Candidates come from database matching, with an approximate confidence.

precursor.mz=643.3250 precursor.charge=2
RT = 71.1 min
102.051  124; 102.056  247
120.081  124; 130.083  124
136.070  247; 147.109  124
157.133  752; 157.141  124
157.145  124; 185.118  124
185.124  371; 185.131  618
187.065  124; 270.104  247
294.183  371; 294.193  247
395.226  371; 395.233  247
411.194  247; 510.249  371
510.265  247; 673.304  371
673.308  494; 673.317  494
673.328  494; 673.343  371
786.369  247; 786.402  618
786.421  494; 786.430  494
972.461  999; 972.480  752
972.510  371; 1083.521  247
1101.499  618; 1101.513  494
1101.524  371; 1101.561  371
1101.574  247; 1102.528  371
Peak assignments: 294.183 is y2 +FK | 395.226 is y3 +T | 510.249 is y4 +D | 673.317 is y5 +Y | 786.402 is y6 +I | 972.461 is y8 +GE | 1101.513 is y9 +E | 185.131 is b2 +AL | 157.133 is a2 | 102.056 is E immonium | 120.081 is F immonium
Candidates:
- ALEGEIYDTFK, 0.99
Elemental formula: C59H88N12O20
Calculated monoisotopic mass: 1284.6238 Da
Precursor mass error: +9.1 ppm
Share of listed intensity explained: 38%
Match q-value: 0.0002
Source protein: Protein disulfide-isomerase (PDI, O48949)
Location: 186-196
Taxon: Chlamydomonas reinhardtii
Precursor neutral mass: 1284.635 Da
Order not fixed by the main ion series: A1-L2, G4-E5, F10-K11

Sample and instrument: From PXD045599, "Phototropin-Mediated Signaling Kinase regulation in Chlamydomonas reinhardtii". Sample origin: Chlamydomonas reinhardtii. Protease used: trypsin. For these measurements the instrument was TripleTOF 5600.